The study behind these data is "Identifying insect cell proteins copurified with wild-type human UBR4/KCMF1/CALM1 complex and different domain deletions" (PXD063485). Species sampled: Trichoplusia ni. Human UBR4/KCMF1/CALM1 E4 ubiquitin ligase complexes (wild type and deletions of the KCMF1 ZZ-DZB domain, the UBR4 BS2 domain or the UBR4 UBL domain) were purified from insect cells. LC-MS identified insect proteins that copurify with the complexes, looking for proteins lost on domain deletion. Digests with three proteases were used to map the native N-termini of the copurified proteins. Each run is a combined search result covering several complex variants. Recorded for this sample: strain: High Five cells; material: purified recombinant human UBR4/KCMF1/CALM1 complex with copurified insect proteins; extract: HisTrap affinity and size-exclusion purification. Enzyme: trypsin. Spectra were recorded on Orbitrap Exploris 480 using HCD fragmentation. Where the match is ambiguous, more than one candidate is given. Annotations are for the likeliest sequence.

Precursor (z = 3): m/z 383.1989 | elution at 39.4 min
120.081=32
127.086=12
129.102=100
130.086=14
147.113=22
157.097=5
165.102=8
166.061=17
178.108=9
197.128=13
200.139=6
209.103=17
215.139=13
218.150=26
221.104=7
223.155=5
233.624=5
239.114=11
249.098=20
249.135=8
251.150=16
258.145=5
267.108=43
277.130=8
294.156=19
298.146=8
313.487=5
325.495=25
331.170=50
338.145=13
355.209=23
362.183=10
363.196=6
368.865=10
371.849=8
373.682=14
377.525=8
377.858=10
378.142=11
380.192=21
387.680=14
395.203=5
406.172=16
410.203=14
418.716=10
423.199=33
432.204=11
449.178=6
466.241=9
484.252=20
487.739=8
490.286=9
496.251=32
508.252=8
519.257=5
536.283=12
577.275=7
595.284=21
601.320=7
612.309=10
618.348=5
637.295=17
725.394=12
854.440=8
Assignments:
* 129.102 = a1
* 130.086 = y1-NH3
* 147.113 = y1
* 157.097 = b1
* 178.108 = y3++
* 200.139 = y2-H2O
* 209.103 = internal HA
* 218.150 = y2
* 233.624 = y4-H2O++
* 239.114 = internal HE-CO
* 249.098 = internal HE-H2O
* 267.108 = internal HE
* 294.156 = b2
* 298.146 = y5-NH3++
* 331.170 = y8+++
* 338.145 = internal EHA
* 355.209 = y3
* 362.183 = internal HEL-H2O
* 363.196 = y6++
* 377.525 = p-NH3+++
* 377.858 = p-NH3+++ M+1
* 380.192 = internal HEL
* 395.203 = a3
* 418.716 = y7-H2O++
* 423.199 = b3
* 466.241 = y4-H2O
* 484.252 = y4
* 487.739 = y8-NH3++
* 496.251 = y8++
* 508.252 = internal HELQ
* 536.283 = b4
* 595.284 = y5-NH3
* 612.309 = y5
* 725.394 = y6
* 854.440 = y7
Plausible peptides:
#1 [Carbamyl]-IHELQEHAK, probability 0.90
PTMs: carbamylation on the N-terminus | Calculated monoisotopic mass: 1146.5782 Da | Precursor mass error: -2.9 ppm | Bonds covered: 8 of 8 | Protein's organism: Trichoplusia ni | Observed mass: 1146.575 Da